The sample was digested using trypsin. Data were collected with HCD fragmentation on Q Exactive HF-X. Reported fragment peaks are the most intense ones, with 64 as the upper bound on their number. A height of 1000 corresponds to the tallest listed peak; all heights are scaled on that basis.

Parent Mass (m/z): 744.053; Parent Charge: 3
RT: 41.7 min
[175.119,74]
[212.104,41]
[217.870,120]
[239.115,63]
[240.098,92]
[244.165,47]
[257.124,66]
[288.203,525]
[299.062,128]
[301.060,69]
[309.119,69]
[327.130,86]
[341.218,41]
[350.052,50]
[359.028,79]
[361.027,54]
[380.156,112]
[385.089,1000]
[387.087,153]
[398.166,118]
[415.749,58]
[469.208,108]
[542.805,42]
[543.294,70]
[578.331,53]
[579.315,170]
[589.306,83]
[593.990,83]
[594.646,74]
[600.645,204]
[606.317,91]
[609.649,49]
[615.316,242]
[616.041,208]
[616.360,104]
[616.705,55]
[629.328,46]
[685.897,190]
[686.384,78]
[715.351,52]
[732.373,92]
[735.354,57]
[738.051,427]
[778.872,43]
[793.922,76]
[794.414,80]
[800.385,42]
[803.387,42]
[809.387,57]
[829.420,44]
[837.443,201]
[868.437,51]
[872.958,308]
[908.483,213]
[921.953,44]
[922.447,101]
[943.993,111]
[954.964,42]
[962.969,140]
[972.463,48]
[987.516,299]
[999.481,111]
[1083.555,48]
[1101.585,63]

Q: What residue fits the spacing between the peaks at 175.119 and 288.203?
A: The distance between the peaks is 113.084, which fits the residue mass of leucine or isoleucine (L/I), 113.084.

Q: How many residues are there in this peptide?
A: It has 21 residues.

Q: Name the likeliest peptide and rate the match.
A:
* QQSAAASTDSKPIDASRLDLR - near certain, 99%

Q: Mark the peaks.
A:
  288.203 y2+
  738.051 p-H2O+++
  872.958 y16++
  987.516 y19++
  908.483 y17++
  837.443 y15++
  685.897 y12++
  962.969 b19-H2O++
  398.166 b4-NH3+
  943.993 y18++
  469.208 b5-NH3+
  240.098 b2-NH3+
  327.130 b3-NH3+
  793.922 y14++
  175.119 y1+
  257.124 b2+
  239.115 b2-H2O+
  415.749 y7++
  578.331 y10++

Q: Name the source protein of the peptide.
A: Aminoacyl tRNA synthase complex-interacting multifunctional protein 1 (Aimp1, P31230), residues 136 to 156.

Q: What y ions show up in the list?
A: y1, y2, y7, y10, y12, y14, y15, y16, y17, y18 and y19.

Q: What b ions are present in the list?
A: b2.

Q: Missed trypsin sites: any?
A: Cleavage did not occur after R17; the total is 1.